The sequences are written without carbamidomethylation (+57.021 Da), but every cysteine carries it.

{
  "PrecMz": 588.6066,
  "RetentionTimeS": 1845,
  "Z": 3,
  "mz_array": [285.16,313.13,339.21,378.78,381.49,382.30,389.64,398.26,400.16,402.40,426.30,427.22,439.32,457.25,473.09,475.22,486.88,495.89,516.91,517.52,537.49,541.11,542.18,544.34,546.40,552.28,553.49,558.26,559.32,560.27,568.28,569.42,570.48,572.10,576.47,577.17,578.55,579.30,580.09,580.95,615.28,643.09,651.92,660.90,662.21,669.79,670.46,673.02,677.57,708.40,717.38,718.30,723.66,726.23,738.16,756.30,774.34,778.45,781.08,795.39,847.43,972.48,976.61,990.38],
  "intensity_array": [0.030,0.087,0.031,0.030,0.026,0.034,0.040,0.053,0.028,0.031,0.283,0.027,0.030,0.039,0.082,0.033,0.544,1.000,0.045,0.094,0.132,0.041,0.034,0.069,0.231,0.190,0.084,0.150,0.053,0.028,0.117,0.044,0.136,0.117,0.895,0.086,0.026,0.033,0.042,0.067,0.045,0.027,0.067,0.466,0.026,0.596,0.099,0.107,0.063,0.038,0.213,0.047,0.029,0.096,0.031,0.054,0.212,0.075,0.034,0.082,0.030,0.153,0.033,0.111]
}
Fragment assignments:
778.45 → y6
389.64 → y6(2+)
990.38 → y8
495.89 → y8(2+)
546.40 → y9(2+)
669.79 → y11(2+)
726.23 → y12(2+)
313.13 → b4
426.30 → b5
774.34 → b8
544.34 → b11(2+)
795.39 → b15(2+)
486.88 → y8-18(2+)
660.90 → y11-18(2+)
717.38 → y12-18(2+)
568.28 → b6-18
756.30 → b8-18
673.02 → b13-18(2+)
398.26 → a5
558.26 → a6
569.42 → b6-18 13C
Leading candidate: AGALICSTPDTCDNIR [99%]
Mods: only the fixed ones
Chemical formula: C70H118N22O27S2
Monoisotopic mass: 1762.7978 Da
Precursor mass error: +0.1 ppm
Explained intensity: 59%
Cleavages seen: 7 of 15
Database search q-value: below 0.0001

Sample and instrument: The specimen is from Verticillium longisporum. Experimental condition: strain: Vl43; material: culture supernatant (exoproteome); medium: simulated xylem medium; time: 4 days in test medium after 4 days pre-culture. enzyme=trypsin. Precursors were fragmented using CID; instrument: LTQ Orbitrap Velos. Expect fragment mass errors of up to 0.5 m/z.